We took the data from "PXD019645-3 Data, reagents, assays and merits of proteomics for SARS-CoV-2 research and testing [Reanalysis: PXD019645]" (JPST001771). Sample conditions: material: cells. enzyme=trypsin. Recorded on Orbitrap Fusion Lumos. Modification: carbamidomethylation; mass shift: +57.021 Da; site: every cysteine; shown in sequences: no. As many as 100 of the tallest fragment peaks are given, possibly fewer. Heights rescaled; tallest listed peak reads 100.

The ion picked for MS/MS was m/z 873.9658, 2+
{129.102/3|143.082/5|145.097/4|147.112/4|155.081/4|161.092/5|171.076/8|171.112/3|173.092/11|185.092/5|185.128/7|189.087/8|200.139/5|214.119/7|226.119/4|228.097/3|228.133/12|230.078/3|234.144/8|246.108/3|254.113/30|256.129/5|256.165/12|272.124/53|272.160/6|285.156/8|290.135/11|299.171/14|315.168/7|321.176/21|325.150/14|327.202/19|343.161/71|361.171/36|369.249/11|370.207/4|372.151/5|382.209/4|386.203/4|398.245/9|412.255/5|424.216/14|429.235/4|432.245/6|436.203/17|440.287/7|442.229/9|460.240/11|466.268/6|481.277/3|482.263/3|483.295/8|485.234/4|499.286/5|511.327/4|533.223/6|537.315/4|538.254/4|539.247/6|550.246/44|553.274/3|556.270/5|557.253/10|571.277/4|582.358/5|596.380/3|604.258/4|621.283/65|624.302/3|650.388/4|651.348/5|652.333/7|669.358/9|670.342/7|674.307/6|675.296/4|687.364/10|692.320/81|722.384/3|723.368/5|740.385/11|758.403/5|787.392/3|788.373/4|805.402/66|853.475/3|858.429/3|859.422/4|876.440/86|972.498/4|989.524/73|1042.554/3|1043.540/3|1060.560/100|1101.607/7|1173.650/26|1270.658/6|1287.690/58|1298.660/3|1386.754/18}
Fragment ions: y1 at 147.112; y2 at 234.144; y3 at 321.176; y4 at 436.203; y5 at 550.246; y6 at 621.283; y7 at 692.320; y8 at 805.402; y9 at 876.440; y10 at 989.524; y11 at 1060.560; y12 at 1173.650; y13 at 1287.690; y14 at 1386.754; b2 at 189.087; b3 at 290.135; b4 at 361.171; b5 at 460.240; b7 at 687.364; b8 at 758.403; y1-H2O at 129.102; y5-NH3 at 533.223; y6-NH3 at 604.258; y7-H2O at 674.307; y7-NH3 at 675.296; y8-H2O at 787.392; y8-NH3 at 788.373; y9-H2O at 858.429; y10-NH3 at 972.498; y11-H2O at 1042.554; y11-NH3 at 1043.540; y13-NH3 at 1270.658; b2-H2O at 171.076; b3-H2O at 272.124; b4-H2O at 343.161; b5-H2O at 442.229; b6-H2O at 556.270; b6-NH3 at 557.253; b7-H2O at 669.358; b7-NH3 at 670.342; b8-H2O at 740.385; b9-H2O at 853.475; a2 at 161.092; a5 at 432.245; internal AA at 143.082; internal TA-CO at 145.097; internal TA-H2O at 155.081; internal AV at 171.112; internal TA at 173.092; internal LA at 185.128; internal NL-CO at 200.139; internal VN at 214.119; internal NL at 228.133; internal ND at 230.078; internal ALA at 256.165; internal TAV at 272.160; internal AVN at 285.156; internal NLA at 299.171; internal VNL at 327.202; internal LALA at 369.249; internal LAAN at 370.207; internal AAND at 372.151; internal TAVN at 386.203; internal NLAL at 412.255
Rank 1: STTAVNLALALAANDSSK
Estimated confidence: 99%
Modifications: none
Formula: C73H127N21O28
Calculated monoisotopic mass: 1745.9159 Da
Explained intensity: 84%
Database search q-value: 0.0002
Neutral mass: 1745.917 Da
Order not fixed by the main ion series: S1-T2